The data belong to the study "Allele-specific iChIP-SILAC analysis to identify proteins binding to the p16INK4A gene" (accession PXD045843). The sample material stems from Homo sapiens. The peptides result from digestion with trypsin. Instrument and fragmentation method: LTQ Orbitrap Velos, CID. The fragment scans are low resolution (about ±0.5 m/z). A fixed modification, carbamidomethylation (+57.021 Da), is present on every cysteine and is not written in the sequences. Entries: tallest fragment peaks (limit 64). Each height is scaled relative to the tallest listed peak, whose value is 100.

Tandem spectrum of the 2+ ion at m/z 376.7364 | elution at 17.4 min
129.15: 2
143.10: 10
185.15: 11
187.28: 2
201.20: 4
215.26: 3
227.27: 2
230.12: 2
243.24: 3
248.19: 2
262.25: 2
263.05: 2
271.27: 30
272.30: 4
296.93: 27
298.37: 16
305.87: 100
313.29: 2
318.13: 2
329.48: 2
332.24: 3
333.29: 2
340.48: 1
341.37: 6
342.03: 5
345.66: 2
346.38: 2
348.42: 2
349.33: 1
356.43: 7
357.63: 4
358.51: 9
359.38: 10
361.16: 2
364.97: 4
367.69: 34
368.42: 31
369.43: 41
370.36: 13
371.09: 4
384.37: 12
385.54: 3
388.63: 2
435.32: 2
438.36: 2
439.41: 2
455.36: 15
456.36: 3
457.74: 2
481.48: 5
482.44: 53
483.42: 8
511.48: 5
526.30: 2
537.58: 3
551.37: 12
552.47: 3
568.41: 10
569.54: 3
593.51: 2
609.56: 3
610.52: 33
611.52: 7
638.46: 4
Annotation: 185.15 y1+ | 298.37 y2+ | 369.43 y3+ | 482.44 y4+ | 610.52 y5+ | 305.87 y5++ | 341.37 y6++ | 143.10 b2+ | 271.27 b3+ | 384.37 b4+ | 455.36 b5+ | 568.41 b6+ | 438.36 b5-NH3+ | 551.37 b6-NH3+ | 243.24 a3+ | 367.69 precursor-H2O++ | 370.36 y3+ 13C | 385.54 b4+ 13C | 456.36 b5+ 13C | 483.42 y4+ 13C | 552.47 b6-NH3+ 13C | 569.54 b6+ 13C | 611.52 y5+ 13C
Proposed peptide: AAQLAIR[+10.0083]
Confidence in the match: 99%
PTMs: a heavy SILAC label on R7 | Elemental formula: C26[13C]6H59N7[15N]4O9 | Calculated monoisotopic mass: 751.4580 Da | Intensity explained: 70% | Bond coverage: 6 of 6 | Protein: Large ribosomal subunit protein eL32 (RPL32, P62910) | Protein positions: 115-121 | Protein's organism: Homo sapiens | Order not fixed by the main ion series: none